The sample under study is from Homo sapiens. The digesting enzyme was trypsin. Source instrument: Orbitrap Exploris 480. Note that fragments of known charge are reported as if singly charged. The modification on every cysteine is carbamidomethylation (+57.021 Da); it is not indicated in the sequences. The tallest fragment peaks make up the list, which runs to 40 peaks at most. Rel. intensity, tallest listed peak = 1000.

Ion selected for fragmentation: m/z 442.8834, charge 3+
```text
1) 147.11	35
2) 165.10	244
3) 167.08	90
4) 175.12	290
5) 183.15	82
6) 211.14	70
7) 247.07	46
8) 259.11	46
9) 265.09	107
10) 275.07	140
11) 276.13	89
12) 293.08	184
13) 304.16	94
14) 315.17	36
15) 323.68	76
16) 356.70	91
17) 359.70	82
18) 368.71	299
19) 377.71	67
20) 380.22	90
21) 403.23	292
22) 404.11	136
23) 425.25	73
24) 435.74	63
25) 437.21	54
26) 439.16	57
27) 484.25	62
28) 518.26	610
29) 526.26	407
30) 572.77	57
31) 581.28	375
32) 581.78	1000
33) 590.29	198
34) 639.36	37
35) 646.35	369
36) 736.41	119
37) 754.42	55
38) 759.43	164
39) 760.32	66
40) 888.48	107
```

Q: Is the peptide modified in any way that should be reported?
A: Yes. The peptide carries the following: dioxidation on M3.

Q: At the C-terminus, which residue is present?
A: That is arginine (R).

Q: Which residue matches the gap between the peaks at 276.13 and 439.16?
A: The interval measures 163.03 and matches methionine (M) with dioxidation, residue mass 163.03.

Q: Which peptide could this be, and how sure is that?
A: FQM[Dioxidation]ELKDVER [highly likely, 90%]

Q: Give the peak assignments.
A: {"175.12": "y1", "259.11": "b2-NH3", "265.09": "internal M[Dioxidation]E-CO", "275.07": "internal M[Dioxidation]E-H2O", "276.13": "b2", "293.08": "internal M[Dioxidation]E", "304.16": "y2", "315.17": "y5-NH3++", "323.68": "y5++", "380.22": "y6++", "403.23": "y3", "435.74": "y7-H2O++", "437.21": "parent-NH3+++", "439.16": "b3", "518.26": "y4", "526.26": "y8++", "581.28": "y9-H2O++", "581.78": "y9-NH3++", "590.29": "y9++", "646.35": "y5", "759.43": "y6", "888.48": "y7"}

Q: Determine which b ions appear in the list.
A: b2 and b3.

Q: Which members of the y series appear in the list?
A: y1, y2, y3, y4, y5, y6, y7, y8 and y9.

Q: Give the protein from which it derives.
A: DNA repair protein RAD50 (RAD50, Q92878), residues 798 to 807.